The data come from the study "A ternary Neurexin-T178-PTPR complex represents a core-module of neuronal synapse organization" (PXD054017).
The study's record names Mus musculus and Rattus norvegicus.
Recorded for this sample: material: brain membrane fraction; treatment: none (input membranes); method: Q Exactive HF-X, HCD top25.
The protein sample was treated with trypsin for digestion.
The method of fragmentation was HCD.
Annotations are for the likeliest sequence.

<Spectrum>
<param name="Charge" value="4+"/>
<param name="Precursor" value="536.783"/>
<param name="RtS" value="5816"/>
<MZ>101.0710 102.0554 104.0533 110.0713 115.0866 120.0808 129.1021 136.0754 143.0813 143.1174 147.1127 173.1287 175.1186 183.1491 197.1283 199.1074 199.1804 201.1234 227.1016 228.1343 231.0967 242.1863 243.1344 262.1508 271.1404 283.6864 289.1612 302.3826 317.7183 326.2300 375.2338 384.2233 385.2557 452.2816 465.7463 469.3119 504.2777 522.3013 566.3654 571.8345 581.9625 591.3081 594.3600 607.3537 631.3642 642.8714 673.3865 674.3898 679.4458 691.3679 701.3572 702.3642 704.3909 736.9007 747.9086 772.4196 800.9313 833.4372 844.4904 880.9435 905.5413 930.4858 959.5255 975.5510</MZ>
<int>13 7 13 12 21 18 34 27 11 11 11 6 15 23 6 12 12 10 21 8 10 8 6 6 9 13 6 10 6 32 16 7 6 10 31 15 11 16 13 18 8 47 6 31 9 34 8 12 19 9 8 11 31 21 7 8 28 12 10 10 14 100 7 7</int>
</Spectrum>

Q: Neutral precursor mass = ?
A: A neutral mass of 2143.103 Da follows from (m/z − 1.00728) × 4.

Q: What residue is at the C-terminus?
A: Arginine, R.

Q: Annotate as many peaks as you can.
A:
175.1186 → y1 +R
289.1612 → y2 +N
522.3013 → y8++
571.8345 → y9++ +V
607.3537 → y10++ +A
642.8714 → y11++ +A
736.9007 → y13++ +GM
772.4196 → y14++ +A
800.9313 → y15++ +G
880.9435 → y16++ +C[Carbamidomethyl]
143.0813 → b2 +AA
271.1404 → b3 +Q
384.2233 → b4 +L
115.0866 → a2
101.0710 → imm. Q
102.0554 → imm. E
104.0533 → imm. M

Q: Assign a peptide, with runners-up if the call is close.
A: AAQLC[Carbamidomethyl]GAGMAAVVEKIRENR
Estimated confidence: 99%
Next best: none close
Probable co-eluting peptide: LKVQPIPELSELSR, 3+, precursor 536.98. Ions: b2 242.1863, y2 262.1508, y3 375.2338, b4 469.3119, y4 504.2777, b5 566.3654, y5 591.3081, b6 679.4458, y6 704.3909, y7 833.4372, b8 905.5413, y8 930.4858